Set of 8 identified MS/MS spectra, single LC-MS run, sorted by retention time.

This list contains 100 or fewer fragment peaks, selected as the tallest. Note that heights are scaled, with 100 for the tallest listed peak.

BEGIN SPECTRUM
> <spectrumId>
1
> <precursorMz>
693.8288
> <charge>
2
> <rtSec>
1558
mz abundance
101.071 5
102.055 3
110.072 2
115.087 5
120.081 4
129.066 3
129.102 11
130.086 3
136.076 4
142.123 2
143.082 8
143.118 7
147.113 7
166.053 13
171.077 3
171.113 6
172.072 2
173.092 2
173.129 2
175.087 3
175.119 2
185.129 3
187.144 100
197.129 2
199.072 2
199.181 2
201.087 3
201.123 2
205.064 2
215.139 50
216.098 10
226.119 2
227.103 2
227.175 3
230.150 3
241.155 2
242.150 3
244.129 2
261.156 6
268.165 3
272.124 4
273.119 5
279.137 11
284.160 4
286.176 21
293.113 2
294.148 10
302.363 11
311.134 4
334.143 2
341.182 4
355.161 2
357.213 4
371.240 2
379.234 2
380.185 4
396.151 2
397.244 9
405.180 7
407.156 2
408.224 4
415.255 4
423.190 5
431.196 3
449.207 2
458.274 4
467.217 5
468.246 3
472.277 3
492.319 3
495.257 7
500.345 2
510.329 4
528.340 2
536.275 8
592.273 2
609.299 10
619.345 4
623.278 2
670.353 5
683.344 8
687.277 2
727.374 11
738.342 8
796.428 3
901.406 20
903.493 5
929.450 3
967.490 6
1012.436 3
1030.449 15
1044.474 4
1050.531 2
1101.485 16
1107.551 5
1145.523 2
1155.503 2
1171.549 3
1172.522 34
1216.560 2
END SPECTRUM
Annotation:
imm E: 102.055
imm F: 120.081
y1-18: 129.102
y1-17: 130.086
y1: 147.113
b2-17: 199.072
b2: 216.098
y2-64: 230.150
b3: 273.119
y2: 294.148
y3-18: 405.180
y3: 423.190
y4-64: 472.277
y4: 536.275
y5-64: 619.345
y5: 683.344
b7-17: 687.277
y6: 796.428
y8-64: 903.493
y8: 967.490
y9-64: 1050.531
y10-64: 1107.551
y10: 1171.549
Candidate: TNGM[+15.9949]GNLFLEM[+15.9949]K
Certainty: strong, 90%
Alternatives: none found
Mass error: +8.0 ppm
Intensity explained: 18%

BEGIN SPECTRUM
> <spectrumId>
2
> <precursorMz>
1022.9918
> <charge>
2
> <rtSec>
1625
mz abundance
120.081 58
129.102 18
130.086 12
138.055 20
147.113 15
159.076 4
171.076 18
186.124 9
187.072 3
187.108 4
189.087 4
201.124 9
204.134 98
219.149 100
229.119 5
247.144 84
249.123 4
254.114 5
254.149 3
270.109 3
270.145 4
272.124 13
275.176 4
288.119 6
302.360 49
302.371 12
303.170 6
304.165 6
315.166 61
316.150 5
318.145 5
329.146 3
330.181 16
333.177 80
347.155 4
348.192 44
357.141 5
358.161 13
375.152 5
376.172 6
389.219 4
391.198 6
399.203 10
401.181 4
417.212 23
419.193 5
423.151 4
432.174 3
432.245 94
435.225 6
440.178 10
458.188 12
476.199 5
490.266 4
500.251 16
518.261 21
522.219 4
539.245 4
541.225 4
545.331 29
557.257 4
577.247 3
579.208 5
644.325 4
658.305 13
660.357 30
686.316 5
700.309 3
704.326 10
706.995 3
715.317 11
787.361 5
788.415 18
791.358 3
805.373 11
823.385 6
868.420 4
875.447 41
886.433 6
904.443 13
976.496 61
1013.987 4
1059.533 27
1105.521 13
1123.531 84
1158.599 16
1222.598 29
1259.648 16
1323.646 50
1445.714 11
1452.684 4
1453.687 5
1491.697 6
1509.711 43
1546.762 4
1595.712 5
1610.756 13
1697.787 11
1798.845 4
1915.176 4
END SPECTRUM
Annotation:
imm F: 120.081
y1-18: 129.102
y1-17: 130.086
y1: 147.113
int(TG): 159.076
int(TS-18): 171.076
y2-18: 186.124
int(GE): 187.072
y2-17: 187.108
int(TS): 189.087
int(VT): 201.124
y2: 204.134
a2: 219.149
int(DI): 229.119
b2: 247.144
int(TGE-18): 270.109
int(TGE): 288.119
y3-18: 315.166
y3-17: 316.150
b3-18: 330.181
y3: 333.177
int(TSTG): 347.155
b3: 348.192
int(STGE): 375.152
b4-18: 417.212
int(TSQD): 432.174
y4: 432.245
b4: 435.225
b5-18: 518.261
y5: 545.331
y6: 660.357
b7-18: 704.326
y7: 788.415
b8-18: 805.373
b8: 823.385
y8: 875.447
b9-18: 904.443
y9: 976.496
parent-18^2: 1013.987
y10-64: 1059.533
y10-18: 1105.521
y10: 1123.531
y11-64: 1158.599
y11: 1222.598
y12-64: 1259.648
y12: 1323.646
y14-64: 1445.714
y13: 1452.684
y13+i: 1453.687
y14-18: 1491.697
y14: 1509.711
y15-64: 1546.762
y15: 1610.756
y16: 1697.787
y17: 1798.845
Candidate: FVTSTGETVM[+15.9949]TSQDIVEGK
Certainty: very strong, 99%
Alternatives: none found
Mass error: +1.0 ppm
Intensity explained: 81%

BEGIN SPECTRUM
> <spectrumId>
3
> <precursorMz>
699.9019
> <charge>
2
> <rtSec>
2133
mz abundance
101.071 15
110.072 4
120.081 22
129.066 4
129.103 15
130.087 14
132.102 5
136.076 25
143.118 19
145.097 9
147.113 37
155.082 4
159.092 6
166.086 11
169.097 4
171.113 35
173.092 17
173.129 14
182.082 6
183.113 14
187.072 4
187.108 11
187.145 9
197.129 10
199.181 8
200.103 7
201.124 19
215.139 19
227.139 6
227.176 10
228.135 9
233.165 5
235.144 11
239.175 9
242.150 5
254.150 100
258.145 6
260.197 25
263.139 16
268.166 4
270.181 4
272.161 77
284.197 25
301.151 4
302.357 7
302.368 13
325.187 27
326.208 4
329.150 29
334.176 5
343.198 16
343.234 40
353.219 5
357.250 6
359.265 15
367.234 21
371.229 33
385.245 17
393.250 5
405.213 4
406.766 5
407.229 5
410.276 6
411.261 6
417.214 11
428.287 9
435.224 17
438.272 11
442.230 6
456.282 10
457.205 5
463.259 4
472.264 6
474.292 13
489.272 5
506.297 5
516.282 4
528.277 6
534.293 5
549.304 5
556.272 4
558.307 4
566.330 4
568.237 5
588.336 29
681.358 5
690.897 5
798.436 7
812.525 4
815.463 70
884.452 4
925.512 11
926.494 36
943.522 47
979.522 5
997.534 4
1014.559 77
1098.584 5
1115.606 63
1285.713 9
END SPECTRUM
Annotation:
imm Q: 101.071
y1-18: 129.103
y1-17: 130.087
a2: 143.118
int(TA-28): 145.097
y1: 147.113
int(TA-18): 155.082
b2: 171.113
int(TA): 173.092
int(LT-28): 187.145
int(LT-18): 197.129
int(AQ): 200.103
int(LT): 215.139
int(NL): 228.135
int(GLT-18): 254.150
y2: 260.197
int(GLT): 272.161
b3: 284.197
int(TAQ): 301.151
int(GLTA): 343.198
a4: 357.250
y3: 359.265
b4-18: 367.234
b4: 385.245
a5: 428.287
b5-18: 438.272
int(LNDV): 442.230
b5: 456.282
int(NLND): 457.205
y8-18^2: 463.259
y8^2: 472.264
y4: 474.292
y10-18^2: 549.304
y10^2: 558.307
b6-18: 566.330
y5: 588.336
b7-17: 681.358
parent-18^2: 690.897
y7-17: 798.436
y7: 815.463
b9: 925.512
y8-17: 926.494
y8: 943.522
y9-17: 997.534
y9: 1014.559
y10-17: 1098.584
y10: 1115.606
y12: 1285.713
Candidate: LGLTAQNLNDVIK
Certainty: very strong, 99%
Alternatives: none found
Mass error: +1.0 ppm
Intensity explained: 66%

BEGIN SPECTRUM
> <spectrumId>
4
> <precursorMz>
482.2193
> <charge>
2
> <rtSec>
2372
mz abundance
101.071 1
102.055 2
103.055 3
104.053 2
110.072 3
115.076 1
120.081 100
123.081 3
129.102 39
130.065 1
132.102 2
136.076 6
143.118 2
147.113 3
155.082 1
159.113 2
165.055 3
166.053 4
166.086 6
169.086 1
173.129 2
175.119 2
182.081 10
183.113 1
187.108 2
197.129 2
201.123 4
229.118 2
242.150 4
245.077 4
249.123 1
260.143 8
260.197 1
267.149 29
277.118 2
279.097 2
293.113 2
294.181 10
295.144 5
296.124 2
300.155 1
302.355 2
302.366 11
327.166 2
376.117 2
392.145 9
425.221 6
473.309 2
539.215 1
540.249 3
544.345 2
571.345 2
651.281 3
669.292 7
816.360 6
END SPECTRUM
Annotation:
imm E: 102.055
imm M: 104.053
imm F: 120.081
y1: 166.086
int(ED): 245.077
int(FE-28): 249.123
int(MK): 260.143
a2: 267.149
int(FE): 277.118
y2: 294.181
b2: 295.144
int(EDM): 376.117
int(FED): 392.145
y3: 425.221
b4: 539.215
y4: 540.249
y5-18: 651.281
y5: 669.292
y6: 816.360
Candidate: FFEDMKF
Certainty: very strong, 99%
Alternatives: none found
Mass error: +3.4 ppm
Intensity explained: 60%

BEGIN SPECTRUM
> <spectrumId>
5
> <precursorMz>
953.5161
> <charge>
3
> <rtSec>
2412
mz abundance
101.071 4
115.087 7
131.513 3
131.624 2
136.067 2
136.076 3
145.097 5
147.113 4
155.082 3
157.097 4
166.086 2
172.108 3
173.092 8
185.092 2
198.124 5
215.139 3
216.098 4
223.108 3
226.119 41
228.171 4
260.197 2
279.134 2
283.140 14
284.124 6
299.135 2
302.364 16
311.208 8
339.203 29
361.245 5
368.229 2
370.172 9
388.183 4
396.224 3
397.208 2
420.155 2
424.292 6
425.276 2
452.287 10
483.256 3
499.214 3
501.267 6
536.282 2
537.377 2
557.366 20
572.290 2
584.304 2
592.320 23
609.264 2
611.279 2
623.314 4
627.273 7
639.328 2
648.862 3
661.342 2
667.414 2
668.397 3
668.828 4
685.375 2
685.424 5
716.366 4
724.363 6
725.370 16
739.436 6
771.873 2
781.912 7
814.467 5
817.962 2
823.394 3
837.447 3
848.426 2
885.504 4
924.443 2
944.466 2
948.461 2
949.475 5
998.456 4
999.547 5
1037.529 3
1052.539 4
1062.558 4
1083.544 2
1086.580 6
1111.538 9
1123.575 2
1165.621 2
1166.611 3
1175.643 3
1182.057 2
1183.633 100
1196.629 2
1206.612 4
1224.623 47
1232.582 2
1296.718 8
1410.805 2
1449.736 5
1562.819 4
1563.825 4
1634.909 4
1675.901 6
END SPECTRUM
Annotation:
imm Q: 101.071
a2: 145.097
y1: 147.113
b2-18: 155.082
int(PS-28): 157.097
b2: 173.092
int(PS): 185.092
int(PQ-28): 198.124
int(LT): 215.139
int(SQ): 216.098
int(PQ): 226.119
y2: 260.197
int(PSN): 299.135
int(LPQ): 339.203
y3: 361.245
b4-18: 370.172
b4: 388.183
int(LLPQ): 452.287
b5-18: 483.256
int(PSNAE): 499.214
b5: 501.267
y5: 557.366
b6-18: 584.304
y11^2: 592.320
int(PSNAEQ): 627.273
y12^2: 648.862
b13^2: 661.342
y6-18: 667.414
y6-17: 668.397
y6: 685.424
b14-18^2: 716.366
b14^2: 725.370
b15^2: 781.912
y7: 814.467
y15^2: 817.962
y8: 885.504
b10: 998.456
y9: 999.547
a11: 1083.544
y10: 1086.580
b11: 1111.538
y11-18: 1165.621
y11-17: 1166.611
y11: 1183.633
a12: 1196.629
b12-18: 1206.612
b12: 1224.623
y12: 1296.718
b14: 1449.736
b15: 1562.819
b15+i: 1563.825
y15: 1634.909
b16: 1675.901
Candidate: TASQLTSDGHLLPQIIPSNAEQPVTLK
Certainty: very strong, 98%
Alternatives: none found
Mass error: +2.8 ppm
Intensity explained: 74%

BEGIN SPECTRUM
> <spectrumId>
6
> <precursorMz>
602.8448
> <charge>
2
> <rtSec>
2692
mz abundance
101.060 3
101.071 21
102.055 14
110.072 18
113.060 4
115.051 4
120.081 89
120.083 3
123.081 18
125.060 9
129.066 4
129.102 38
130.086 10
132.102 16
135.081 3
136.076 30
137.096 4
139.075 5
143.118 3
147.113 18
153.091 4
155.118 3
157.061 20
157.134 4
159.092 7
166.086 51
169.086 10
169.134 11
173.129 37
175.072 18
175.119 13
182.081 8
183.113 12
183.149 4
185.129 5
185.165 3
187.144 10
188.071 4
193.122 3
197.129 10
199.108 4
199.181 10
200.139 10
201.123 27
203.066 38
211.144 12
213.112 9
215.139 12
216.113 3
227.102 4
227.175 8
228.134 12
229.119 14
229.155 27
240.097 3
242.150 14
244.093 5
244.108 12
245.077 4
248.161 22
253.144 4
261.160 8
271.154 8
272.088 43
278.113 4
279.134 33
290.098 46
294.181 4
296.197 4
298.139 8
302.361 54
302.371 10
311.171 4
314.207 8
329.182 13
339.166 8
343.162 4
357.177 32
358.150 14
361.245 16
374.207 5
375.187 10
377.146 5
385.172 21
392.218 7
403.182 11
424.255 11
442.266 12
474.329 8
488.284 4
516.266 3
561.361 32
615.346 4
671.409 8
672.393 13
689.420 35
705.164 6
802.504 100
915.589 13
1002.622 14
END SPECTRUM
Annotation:
imm Q: 101.071
y1-18: 129.102
y1-17: 130.086
y1: 147.113
a2: 175.072
b2: 203.066
y2: 248.161
b3-18: 272.088
b3: 290.098
int(SIL-18): 296.197
int(LQS-18): 311.171
int(SIL): 314.207
int(LQS): 329.182
y3: 361.245
a4: 375.187
b4-18: 385.172
b4: 403.182
int(SILQ): 442.266
y4: 474.329
b5: 516.266
y5: 561.361
y6-18: 671.409
y6-17: 672.393
y6: 689.420
y7: 802.504
y8: 915.589
y9: 1002.622
Candidate: SDSILQSLLTK
Certainty: very strong, 99%
Alternatives: none found
Mass error: +3.3 ppm
Intensity explained: 40%

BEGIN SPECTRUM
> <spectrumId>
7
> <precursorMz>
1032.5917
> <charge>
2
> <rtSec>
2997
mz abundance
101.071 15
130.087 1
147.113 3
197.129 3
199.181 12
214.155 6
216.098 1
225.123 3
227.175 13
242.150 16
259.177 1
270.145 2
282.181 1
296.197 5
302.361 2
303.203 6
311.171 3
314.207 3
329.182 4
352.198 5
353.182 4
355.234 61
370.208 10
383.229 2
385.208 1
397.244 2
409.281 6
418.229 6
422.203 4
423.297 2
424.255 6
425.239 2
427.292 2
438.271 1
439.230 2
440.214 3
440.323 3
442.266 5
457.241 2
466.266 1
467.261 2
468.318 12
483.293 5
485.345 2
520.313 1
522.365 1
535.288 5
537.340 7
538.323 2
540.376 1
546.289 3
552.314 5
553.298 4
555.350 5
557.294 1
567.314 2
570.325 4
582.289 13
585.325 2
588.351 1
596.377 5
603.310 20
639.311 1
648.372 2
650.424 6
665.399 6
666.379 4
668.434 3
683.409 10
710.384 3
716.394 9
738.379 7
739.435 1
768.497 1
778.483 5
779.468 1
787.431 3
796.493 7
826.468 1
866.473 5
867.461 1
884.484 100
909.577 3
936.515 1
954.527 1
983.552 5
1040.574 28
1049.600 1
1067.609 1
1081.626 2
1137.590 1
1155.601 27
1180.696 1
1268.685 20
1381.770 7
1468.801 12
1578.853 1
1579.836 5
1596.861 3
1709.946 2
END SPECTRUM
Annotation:
imm Q: 101.071
y1-17: 130.087
y1: 147.113
int(VP): 197.129
a2: 199.181
int(IQ-28): 214.155
int(QS): 216.098
b2: 227.175
int(IQ): 242.150
int(PAL): 282.181
int(SLI-18): 296.197
y3: 303.203
int(IQS-18): 311.171
int(SLI): 314.207
int(IQS): 329.182
b3: 355.234
int(QIQ): 370.208
int(IDGV): 385.208
y4: 418.229
a4: 440.323
int(IQSL): 442.266
int(QIQS): 457.241
int(PALGQ): 467.261
b4: 468.318
int(IQIQ): 483.293
y5: 546.289
int(PALGQD): 582.289
b5: 596.377
y6: 603.310
b6-18: 665.399
b6-17: 666.379
b6: 683.409
y7: 716.394
a7: 768.497
b7-18: 778.483
b7-17: 779.468
y8: 787.431
b7: 796.493
y9-18: 866.473
y9-17: 867.461
y9: 884.484
b8: 909.577
y10: 983.552
y11: 1040.574
b10: 1081.626
y12-18: 1137.590
y12: 1155.601
b11: 1180.696
y13: 1268.685
y14: 1381.770
y15: 1468.801
y16-18: 1578.853
y16-17: 1579.836
y16: 1596.861
y17: 1709.946
Candidate: LIQIQSLIDGVPALGQDGVK
Certainty: very strong, 99%
Alternatives: none found
Mass error: +3.0 ppm
Intensity explained: 80%

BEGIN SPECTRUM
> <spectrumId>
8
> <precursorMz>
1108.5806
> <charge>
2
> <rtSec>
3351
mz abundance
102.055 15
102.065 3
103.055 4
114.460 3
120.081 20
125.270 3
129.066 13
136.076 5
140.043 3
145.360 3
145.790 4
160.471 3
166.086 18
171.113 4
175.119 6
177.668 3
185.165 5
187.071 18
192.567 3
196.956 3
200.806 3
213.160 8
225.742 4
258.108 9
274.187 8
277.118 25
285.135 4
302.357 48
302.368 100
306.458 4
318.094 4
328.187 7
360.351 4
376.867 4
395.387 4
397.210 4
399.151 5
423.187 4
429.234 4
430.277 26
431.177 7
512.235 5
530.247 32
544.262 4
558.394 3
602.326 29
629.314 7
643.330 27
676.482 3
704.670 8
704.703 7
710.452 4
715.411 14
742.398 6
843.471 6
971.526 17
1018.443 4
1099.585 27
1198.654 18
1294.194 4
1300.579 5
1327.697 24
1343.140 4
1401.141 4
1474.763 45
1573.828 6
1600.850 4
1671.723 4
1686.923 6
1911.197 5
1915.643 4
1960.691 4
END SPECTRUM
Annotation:
imm E: 102.055
imm F: 120.081
int(LG): 171.113
y1: 175.119
a2: 185.165
b2: 213.160
y2: 274.187
int(FE): 277.118
int(DSD): 318.094
b3: 328.187
b4-18: 397.210
y4: 430.277
int(DSDL): 431.177
b5-18: 512.235
b5: 530.247
y6: 602.326
b6: 643.330
y7: 715.411
b7: 742.398
y8: 843.471
y9: 971.526
y10: 1099.585
y11: 1198.654
y12: 1327.697
y13: 1474.763
y14: 1573.828
y15: 1686.923
Candidate: LVDSDLVFEVQQQLGDGVVR
Certainty: very strong, 99%
Alternatives: none found
Mass error: -0.8 ppm
Intensity explained: 52%

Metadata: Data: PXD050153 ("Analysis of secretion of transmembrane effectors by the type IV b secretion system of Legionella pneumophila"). Material from Legionella pneumophila was analysed. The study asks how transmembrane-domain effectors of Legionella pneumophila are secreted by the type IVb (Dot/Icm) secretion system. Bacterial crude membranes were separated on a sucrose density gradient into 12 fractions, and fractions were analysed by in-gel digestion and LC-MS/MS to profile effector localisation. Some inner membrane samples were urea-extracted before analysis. For digestion, trypsin was used. Instrument: Q Exactive; fragmentation: HCD.